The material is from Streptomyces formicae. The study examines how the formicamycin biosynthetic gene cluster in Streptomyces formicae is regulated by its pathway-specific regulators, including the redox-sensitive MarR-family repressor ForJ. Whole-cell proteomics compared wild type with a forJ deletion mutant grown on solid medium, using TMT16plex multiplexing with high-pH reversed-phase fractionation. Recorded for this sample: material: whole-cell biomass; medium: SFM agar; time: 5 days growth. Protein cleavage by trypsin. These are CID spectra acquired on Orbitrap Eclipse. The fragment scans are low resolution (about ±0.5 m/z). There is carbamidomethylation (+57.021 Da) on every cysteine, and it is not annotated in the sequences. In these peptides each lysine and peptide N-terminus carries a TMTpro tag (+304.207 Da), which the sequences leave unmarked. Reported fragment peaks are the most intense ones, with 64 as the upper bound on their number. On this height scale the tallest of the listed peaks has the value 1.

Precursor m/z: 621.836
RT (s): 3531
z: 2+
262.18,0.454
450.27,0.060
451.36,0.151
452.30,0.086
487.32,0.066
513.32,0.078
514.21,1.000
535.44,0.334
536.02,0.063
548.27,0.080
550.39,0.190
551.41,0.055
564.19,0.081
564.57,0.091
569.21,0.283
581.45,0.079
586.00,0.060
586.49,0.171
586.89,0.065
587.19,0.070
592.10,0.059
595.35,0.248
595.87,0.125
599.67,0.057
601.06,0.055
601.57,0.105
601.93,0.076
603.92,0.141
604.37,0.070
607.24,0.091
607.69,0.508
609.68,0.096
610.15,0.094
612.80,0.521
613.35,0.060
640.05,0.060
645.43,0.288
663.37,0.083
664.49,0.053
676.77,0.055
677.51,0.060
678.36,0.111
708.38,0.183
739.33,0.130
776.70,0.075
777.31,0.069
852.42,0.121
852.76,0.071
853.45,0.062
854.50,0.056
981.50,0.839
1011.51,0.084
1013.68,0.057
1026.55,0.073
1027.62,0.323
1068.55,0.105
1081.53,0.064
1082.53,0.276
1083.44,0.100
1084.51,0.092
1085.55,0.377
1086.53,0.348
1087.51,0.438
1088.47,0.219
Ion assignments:
y2 262.18
y4-NH3 487.32
b2 535.44
a3 564.19
precursor-H2O++ 612.80
y6 708.38
b4 739.33
b5 852.42
b6 981.50
b7 1068.55
Candidate: TEGFLESR
Posterior probability: 98%
Formula: C48[13C]7H88N12[15N]2O18
Explained intensity: 26%
Cleavages seen: 5 of 7
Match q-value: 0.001
From protein: Transcriptional regulator, GntR family domain / Aspartate aminotransferase (KY5_1159c, A0A291Q3V1)
Residues: 83-90
Taxon: Streptomyces formicae
Precursor neutral mass: 1241.657 Da
Residues whose order the peaks leave open: T1-E2, G3-F4